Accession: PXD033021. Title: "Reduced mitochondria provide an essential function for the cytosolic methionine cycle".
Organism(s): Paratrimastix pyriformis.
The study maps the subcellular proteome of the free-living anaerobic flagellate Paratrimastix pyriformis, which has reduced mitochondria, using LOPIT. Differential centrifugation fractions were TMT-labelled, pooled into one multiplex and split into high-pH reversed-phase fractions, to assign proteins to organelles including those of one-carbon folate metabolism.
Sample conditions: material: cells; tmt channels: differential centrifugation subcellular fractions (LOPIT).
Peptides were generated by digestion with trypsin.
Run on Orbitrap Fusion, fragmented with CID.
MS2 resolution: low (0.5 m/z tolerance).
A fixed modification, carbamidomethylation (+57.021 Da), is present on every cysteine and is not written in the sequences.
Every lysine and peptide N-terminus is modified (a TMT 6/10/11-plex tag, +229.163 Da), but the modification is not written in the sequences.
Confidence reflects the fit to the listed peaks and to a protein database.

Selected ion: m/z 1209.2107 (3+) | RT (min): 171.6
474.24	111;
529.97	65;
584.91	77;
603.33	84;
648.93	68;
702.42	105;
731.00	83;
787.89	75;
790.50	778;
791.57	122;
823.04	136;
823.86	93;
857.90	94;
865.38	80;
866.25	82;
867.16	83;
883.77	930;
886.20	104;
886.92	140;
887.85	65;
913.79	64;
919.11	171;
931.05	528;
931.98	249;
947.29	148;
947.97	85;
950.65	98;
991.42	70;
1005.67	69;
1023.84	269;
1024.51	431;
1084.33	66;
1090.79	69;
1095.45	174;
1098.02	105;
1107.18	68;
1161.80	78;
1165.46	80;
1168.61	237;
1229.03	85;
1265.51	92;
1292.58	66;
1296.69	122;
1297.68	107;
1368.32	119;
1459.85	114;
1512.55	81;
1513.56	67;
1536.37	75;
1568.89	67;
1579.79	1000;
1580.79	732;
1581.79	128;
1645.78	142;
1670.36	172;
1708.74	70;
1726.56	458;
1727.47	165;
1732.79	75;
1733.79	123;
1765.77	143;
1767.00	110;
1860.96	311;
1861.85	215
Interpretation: DGQFGTDFAQYDASGAWPNCIDDYVEWIR (secure, 99%)
Modifications: only the fixed ones; Mass error: +0.2 ppm; Explained intensity: 69%; Protein match: Defective in cullin neddylation protein (PAPYR_654, A0ABQ8UU55); Residues: 304-332; Residues whose order the peaks leave open: D1-F8, P18-I21, W27-I28
Interpreted peaks: 474.24 (y3+), 603.33 (y4+), 702.42 (y5+), 865.38 (y6+), 1095.45 (y8+), 1579.79 (y12+), 790.50 (y12++), 1765.77 (y13+), 883.77 (y13++), 919.11 (y14++), 947.29 (y15++), 991.42 (y16++), 1084.33 (y18++), 1165.46 (y19++), 1265.51 (y21++), 1168.61 (b9+), 584.91 (b9++), 1296.69 (b10+), 648.93 (b10++), 1459.85 (b11+), 787.89 (b12++), 1645.78 (b13+), 1732.79 (b14+), 867.16 (b14++), 1860.96 (b16+), 931.05 (b16++), 1023.84 (b17++), 1512.55 (b25++), 1726.56 (b28++), 857.90 (b14-H2O++), 1297.68 (b10+ M+1), 1580.79 (y12+ M+1), 1861.85 (b16+ M+1)